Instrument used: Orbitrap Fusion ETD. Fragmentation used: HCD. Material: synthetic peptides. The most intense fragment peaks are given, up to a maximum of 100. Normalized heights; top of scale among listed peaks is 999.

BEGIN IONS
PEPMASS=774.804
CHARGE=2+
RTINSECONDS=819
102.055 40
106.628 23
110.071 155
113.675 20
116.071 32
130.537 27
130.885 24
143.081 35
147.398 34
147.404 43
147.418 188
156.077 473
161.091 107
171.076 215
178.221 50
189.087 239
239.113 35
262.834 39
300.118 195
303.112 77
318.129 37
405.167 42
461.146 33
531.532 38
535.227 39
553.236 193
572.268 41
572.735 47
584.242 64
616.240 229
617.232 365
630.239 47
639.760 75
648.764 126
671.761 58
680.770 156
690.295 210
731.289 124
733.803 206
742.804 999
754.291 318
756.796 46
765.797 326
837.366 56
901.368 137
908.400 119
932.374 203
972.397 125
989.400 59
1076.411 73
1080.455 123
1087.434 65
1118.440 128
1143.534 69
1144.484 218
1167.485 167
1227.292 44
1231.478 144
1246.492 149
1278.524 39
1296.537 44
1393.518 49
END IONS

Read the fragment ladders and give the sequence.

The precursor appears at m/z 774.804 with charge 2+; its neutral mass is 1547.593 Da.

Beginning at water plus a proton (19.018), read the y ions from the C-terminus:
y1 156.077: +137.059 = H
y2 303.112: +147.035 = M(+15.99)
y? 617.232: +314.120 = a gap that fits Q + W (order open)
y? 754.291: +137.059 = H
y? 901.368: +147.077 = F
y? 972.397: +71.029 = A
y? 1087.434: +115.037 = D
y? 1231.478: +144.044 = a gap that fits G + S (order open)
Beyond the last y ion, up to the whole peptide (MH+): 317.12 = a gap that fits M + W (order open)

b-ion ladder, read starting at the N-terminus, from a single proton (1.007):
b2 189.087: +188.080 = a gap that fits G + M, or S + T (order open)
b3 318.129: +129.042 = E
b4 405.167: +87.038 = S
b? 932.374: +527.207 = a gap, left open
b? 989.400: +57.026 = G
b? 1118.440: +129.040 = E
b? 1246.492: +128.052 = Q
b? 1393.518: +147.026 = M(+15.99)
Whole peptide (MH+, less water) minus the last b ion: 137.07 = H

Given the precursor mass, the b ion at 405.167 and the y ion at 1087.434 break bonds that are 57.01 apart: G

The steps fix <188.080>ESGDAFHGEQM[+15.9949]H, where a mass stands for residues that they leave open.

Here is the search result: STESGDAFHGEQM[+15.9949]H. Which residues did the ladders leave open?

188.080 = ST (calculated 188.080)
Its calculated mass is 1547.595 Da, and the precursor gives 1547.593.

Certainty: 0.99
Labelled peaks: y1 +H at 156.077, y2 +M[+15.9949] at 303.112, y5 +GEQ at 617.232, y6 +H at 754.291, y7 +F at 901.368, y8 +A at 972.397, y9 +D at 1087.434, y10++ +G at 572.735, y11 +S at 1231.478, y11++ at 616.240, y12++ +E at 680.770, y13++ +T at 731.289, b2 +ST at 189.087, b3 +E at 318.129, b4 +S at 405.167, b9 at 932.374, b10 +G at 989.400, b11 +E at 1118.440, b12 +Q at 1246.492, b13 +M[+15.9949] at 1393.518, y2-CH4SO at 239.113, y5-CH4SO at 553.236, y6-CH4SO at 690.295, y7-CH4SO at 837.366, y8-CH4SO at 908.400, y10-CH4SO at 1080.455, y11-CH4SO at 1167.485, y11-CH4SO++ at 584.242, y12-CH4SO at 1296.537, y12-CH4SO++ at 648.764, y12-H2O++ at 671.761, b2-H2O at 171.076, b3-H2O at 300.118, b7-H2O at 630.239, a2 at 161.091, p-CH4SO++ at 742.804, p-H2O++ at 765.797, imm(E) at 102.055, imm(H) at 110.071